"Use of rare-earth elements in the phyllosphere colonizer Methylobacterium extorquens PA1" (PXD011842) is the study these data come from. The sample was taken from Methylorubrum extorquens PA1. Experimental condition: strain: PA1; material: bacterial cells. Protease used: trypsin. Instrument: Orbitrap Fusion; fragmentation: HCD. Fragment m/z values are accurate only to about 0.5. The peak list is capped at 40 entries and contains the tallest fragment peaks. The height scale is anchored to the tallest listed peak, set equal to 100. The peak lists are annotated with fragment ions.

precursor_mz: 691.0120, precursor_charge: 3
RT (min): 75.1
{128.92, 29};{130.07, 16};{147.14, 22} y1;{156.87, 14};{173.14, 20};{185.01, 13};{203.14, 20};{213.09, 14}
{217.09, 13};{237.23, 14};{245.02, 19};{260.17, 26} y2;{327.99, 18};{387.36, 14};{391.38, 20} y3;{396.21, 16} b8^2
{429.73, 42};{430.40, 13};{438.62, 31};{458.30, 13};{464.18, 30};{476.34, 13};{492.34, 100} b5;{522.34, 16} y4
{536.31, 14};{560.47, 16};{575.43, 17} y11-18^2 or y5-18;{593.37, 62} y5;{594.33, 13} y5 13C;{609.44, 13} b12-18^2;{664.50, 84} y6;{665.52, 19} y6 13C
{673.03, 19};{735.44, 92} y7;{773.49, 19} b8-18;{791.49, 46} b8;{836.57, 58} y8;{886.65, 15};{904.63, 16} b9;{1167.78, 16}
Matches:
#1 GVVHVPDSISDETAAAMMLK | 0.99
Mods: none
Calculated mass: 2070.0126 Da
Error: +0.8 ppm
Explained intensity: 60%
Precursor neutral mass: 2070.014 Da